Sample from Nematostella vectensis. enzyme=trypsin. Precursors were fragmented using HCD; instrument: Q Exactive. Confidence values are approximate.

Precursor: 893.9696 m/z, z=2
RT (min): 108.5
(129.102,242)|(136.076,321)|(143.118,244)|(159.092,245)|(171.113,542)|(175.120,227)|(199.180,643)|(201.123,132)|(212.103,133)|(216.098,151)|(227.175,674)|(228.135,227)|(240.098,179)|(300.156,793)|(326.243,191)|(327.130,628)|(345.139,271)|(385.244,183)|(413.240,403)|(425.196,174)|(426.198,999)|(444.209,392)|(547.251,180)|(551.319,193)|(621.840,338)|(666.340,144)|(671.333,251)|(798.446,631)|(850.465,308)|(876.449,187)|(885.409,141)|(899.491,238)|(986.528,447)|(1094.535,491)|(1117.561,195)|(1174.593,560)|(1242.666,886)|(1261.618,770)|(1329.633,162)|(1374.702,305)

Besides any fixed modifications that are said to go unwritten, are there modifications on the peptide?
No reportable modification.

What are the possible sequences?
AVEILSGMSTPLALNDR
Confidence: 0.99
Other possibilities: none

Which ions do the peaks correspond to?
| m/z | ion |
|---|---|
| 143.118 | a2 |
| 171.113 | b2 |
| 175.120 | y1 |
| 300.156 | b3 |
| 385.244 | a4 |
| 413.240 | b4 |
| 798.446 | y7 |
| 899.491 | y8 |
| 986.528 | y9 |
| 1117.561 | y10 |
| 1174.593 | y11 |
| 1261.618 | y12 |
| 1374.702 | y13 |

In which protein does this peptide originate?
T-complex protein 1 subunit delta (NEMVEDRAFT_v1g176357, A7T288), residues 90 to 106.

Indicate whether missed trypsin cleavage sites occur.
Missed cleavages: none.